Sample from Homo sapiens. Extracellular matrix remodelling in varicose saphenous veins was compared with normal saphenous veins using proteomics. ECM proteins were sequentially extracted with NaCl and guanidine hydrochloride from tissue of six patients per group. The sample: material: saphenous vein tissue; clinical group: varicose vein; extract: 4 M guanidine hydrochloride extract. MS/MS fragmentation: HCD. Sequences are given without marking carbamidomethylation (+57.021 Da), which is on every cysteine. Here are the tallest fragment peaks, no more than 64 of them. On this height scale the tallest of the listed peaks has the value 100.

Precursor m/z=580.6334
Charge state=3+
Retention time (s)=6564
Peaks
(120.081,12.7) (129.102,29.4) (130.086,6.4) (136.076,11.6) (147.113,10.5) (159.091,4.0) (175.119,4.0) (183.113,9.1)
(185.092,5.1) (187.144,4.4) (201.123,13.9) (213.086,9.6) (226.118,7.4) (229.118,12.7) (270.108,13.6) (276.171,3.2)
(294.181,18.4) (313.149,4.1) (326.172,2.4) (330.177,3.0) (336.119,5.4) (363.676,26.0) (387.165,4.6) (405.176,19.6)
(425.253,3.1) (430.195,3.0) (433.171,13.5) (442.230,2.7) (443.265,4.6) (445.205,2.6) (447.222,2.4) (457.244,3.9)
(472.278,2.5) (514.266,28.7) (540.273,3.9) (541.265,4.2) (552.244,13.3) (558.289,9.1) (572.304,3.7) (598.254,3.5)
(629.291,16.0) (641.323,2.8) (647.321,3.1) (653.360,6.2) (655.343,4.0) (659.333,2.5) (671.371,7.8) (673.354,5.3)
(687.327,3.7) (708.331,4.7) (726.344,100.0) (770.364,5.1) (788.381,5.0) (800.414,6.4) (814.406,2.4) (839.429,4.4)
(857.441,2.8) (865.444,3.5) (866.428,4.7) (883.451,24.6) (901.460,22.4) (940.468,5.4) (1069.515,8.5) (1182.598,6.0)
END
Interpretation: LDSNKIETIPN(deam)GYFK
Conf.: 99%
Mods: deamidation on N11; Chemical formula: C79H122N18O26; Calculated mass: 1738.8778 Da; Protein: Prolargin (PRELP, P51888); Protein's organism: Homo sapiens
Fragment ions: Imm-F (120.081), y(1)-H2O (129.102), y(1)-NH3 (130.086), Imm-Y (136.076), y(1) (147.113), internal-PN(deam)-CO (185.092), a(2) (201.123), internal-PN(deam) (213.086), b(2) (229.118), internal-PN(deam)G (270.108), y(2)-H2O (276.171), y(2) (294.181), internal-IPN(deam) (326.172), internal-SNK (330.177), internal-N(deam)GY (336.119), y(6)++ (363.676), b(4) (430.195), internal-PN(deam)GY (433.171), b(8)-H2O++ (442.230), internal-DSNK (445.205), y(3) (457.244), internal-KIET (472.278), y(4) (514.266), b(5)-H2O (540.273), b(5)-NH3 (541.265), b(5) (558.289), y(5) (629.291), b(6)-H2O (653.360), b(6) (671.371), y(6) (726.344), b(14)-H2O++ (788.381), b(7) (800.414), y(7) (839.429), b(8)-H2O (883.451), b(8) (901.460), y(8) (940.468), y(9) (1069.515), y(10) (1182.598)